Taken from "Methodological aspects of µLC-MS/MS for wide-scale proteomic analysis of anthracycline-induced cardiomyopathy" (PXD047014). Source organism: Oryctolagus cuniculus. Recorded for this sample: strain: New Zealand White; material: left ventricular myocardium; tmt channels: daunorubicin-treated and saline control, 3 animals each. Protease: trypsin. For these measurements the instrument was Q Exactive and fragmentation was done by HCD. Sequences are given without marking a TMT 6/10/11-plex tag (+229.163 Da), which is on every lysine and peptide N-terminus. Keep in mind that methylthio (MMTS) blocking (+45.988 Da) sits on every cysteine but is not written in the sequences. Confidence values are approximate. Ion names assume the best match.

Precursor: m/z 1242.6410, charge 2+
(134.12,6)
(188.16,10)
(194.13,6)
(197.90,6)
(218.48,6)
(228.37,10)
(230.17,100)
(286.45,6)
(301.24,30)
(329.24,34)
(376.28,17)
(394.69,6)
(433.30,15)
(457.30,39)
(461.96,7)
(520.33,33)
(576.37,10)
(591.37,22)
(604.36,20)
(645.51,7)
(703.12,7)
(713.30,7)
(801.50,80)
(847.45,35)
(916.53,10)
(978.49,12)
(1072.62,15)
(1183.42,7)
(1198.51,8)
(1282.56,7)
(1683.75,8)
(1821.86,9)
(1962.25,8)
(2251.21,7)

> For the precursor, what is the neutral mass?
That works out to 2483.267 Da: (m/z − 1.00728) × 2.

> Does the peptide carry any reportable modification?
No modifications to list.

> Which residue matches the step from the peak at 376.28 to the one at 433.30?
Observed difference: 57.02. Matching residue: glycine (G). Residue mass: 57.02.

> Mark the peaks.
376.28 → y1 +K
433.30 → y2 +G
520.33 → y3 +S
591.37 → y4 +A
801.50 → y6 +PL
916.53 → y7 +D
1072.62 → y9 +GV
329.24 → b1 +V
457.30 → b2 +Q
604.36 → b3 +F
847.45 → b5 +QD
978.49 → b6 +M
1198.51 → b8 +CA
301.24 → a1
576.37 → a3
230.17 → whole tag

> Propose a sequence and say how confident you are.
VQFQDMCATIGVDPLASGK
P(correct): 99%

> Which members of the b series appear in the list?
b1, b2, b3, b5, b6 and b8.